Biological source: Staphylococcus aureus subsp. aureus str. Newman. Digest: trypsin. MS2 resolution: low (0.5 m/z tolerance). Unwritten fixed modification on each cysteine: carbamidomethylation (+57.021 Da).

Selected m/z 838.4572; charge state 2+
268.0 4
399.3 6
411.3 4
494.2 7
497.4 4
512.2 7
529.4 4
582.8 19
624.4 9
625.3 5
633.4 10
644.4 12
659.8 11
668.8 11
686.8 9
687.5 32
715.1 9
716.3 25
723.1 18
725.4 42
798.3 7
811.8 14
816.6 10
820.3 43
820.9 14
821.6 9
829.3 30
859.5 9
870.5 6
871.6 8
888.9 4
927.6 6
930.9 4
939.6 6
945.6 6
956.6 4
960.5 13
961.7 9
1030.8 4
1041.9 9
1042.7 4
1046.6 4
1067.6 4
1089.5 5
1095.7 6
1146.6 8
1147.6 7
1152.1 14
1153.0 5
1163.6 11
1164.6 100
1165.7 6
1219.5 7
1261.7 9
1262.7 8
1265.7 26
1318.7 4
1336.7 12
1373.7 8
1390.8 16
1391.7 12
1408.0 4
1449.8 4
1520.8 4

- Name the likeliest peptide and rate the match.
    IIIATPQQWMTHTK(+8.01) - secure

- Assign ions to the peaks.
  y9 1164.6, y12^2 725.4, precursor-H2O^2 829.3, y10 1265.7, y9^2 582.8, y6 811.8, y11 1336.7, y11^2 668.8, y10^2 633.4, y10-H2O^2 624.4, y9-H2O 1146.6, y7 939.6, b4 411.3, y12 1449.8, y8 1067.6, y11-H2O 1318.7